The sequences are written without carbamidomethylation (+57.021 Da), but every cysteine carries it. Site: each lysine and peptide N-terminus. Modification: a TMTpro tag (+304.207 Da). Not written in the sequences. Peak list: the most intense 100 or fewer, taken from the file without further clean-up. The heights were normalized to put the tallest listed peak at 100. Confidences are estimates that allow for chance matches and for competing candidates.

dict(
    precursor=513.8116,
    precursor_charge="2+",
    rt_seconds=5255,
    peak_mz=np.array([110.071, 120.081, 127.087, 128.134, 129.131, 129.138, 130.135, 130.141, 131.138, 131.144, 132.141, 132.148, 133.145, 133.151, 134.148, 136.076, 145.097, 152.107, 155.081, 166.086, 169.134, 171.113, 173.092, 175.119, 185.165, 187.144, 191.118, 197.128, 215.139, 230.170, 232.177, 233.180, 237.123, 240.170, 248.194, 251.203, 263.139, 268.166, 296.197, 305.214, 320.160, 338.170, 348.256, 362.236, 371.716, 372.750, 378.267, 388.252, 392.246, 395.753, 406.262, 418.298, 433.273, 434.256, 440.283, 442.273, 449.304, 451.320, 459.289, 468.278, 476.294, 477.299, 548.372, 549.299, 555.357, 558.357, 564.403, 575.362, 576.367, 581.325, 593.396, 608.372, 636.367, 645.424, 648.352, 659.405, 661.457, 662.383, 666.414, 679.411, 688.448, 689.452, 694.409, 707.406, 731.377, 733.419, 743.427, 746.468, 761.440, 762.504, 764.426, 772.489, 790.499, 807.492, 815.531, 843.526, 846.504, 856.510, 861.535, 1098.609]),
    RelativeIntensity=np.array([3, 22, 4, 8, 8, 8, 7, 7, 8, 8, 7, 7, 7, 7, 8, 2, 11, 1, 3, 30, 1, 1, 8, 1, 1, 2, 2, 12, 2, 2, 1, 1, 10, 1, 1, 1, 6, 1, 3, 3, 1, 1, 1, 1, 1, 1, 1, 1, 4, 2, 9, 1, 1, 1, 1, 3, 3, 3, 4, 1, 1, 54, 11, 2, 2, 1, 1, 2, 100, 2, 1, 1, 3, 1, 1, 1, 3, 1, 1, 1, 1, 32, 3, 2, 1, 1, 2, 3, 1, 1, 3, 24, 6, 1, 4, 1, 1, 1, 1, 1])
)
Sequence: TAVLTAF - uncertain; or TAVITAF - uncertain
Leucine and isoleucine cannot be told apart here.
Observed mass: 1025.609 Da
Peak assignments for the first candidate: {"576.367": "b3", "477.299": "b2", "689.452": "b4", "166.086": "y1", "772.489": "b5-H2O", "120.081": "F immonium", "197.128": "LT-H2O internal", "548.372": "a3", "145.097": "TA-CO internal", "237.123": "y2", "406.262": "b1", "134.148": "tag reporter", "131.138": "tag reporter", "128.134": "tag reporter", "129.138": "tag reporter", "131.144": "tag reporter", "129.131": "tag reporter", "173.092": "TA internal", "130.141": "tag reporter", "133.145": "tag reporter", "130.135": "tag reporter", "132.141": "tag reporter", "132.148": "tag reporter", "133.151": "tag reporter", "790.499": "b5", "459.289": "b2-H2O", "305.214": "intact tag", "155.081": "TA-H2O internal", "661.457": "a4", "449.304": "a2", "215.139": "LT internal", "187.144": "LT-CO internal", "843.526": "b6-H2O", "762.504": "a5", "558.357": "b3-H2O", "378.267": "a1", "320.160": "y3-H2O", "171.113": "AV internal", "338.170": "y3", "861.535": "b6"}

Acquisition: Species of origin: Rattus norvegicus. Conditions of this sample: material: hippocampus; time: aged (70 weeks old at start); tmt mix: ethanol gavage and water gavage rats; fraction: 8. Digestion was done with trypsin. The peptides were measured on Q Exactive HF.